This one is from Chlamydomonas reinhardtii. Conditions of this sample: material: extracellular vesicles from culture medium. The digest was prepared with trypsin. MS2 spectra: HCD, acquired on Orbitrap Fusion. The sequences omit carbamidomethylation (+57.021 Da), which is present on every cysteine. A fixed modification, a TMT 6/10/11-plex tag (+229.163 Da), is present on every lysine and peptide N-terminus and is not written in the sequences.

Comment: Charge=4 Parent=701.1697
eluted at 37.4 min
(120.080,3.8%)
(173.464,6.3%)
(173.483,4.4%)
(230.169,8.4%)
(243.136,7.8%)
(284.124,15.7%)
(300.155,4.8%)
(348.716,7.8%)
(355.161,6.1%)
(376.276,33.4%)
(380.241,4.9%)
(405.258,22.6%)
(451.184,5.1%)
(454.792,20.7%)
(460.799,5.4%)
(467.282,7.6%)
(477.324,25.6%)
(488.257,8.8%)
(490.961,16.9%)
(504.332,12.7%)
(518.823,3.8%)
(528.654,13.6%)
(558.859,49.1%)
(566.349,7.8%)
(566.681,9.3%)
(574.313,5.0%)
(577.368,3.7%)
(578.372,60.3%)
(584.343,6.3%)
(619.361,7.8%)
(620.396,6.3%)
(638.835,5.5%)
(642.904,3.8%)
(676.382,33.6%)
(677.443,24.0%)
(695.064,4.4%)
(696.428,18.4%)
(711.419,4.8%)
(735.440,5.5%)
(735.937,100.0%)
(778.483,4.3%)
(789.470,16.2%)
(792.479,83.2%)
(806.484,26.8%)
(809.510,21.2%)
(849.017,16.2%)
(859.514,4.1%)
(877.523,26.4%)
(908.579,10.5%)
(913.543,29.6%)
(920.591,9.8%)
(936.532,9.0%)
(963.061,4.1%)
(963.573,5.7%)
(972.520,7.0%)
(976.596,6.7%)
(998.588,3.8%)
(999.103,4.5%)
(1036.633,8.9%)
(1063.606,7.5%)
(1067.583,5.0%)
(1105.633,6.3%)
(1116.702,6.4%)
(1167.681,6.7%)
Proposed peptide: RAPAPVVPVPADALLEVAEVTTK (99%)
Modified residues: only the fixed ones; Molecular formula: C122[13C]8H219N29[15N]2O36; Theoretical neutral mass: 2800.6468 Da; Matched intensity: 61%; Neutral mass: 2800.650 Da
Peaks accounted for: 230.169 is whole tag, 243.136 is int(LE), 284.124 is int(PAD), 300.155 is int(DAL), 355.161 is int(PADA), 376.276 is y(1), 460.799 is b(7)++, 477.324 is y(2), 558.859 is b(9)++, 578.372 is y(3), 642.904 is b(11)++, 677.443 is y(4), 735.937 is b(13)++, 792.479 is b(14)++, 806.484 is y(5), 849.017 is b(15)++, 859.514 is y(6)-H2O, 877.523 is y(6), 913.543 is b(16)++, 920.591 is b(7), 976.596 is y(7), 998.588 is b(18)++, 1105.633 is y(8), 1116.702 is b(9)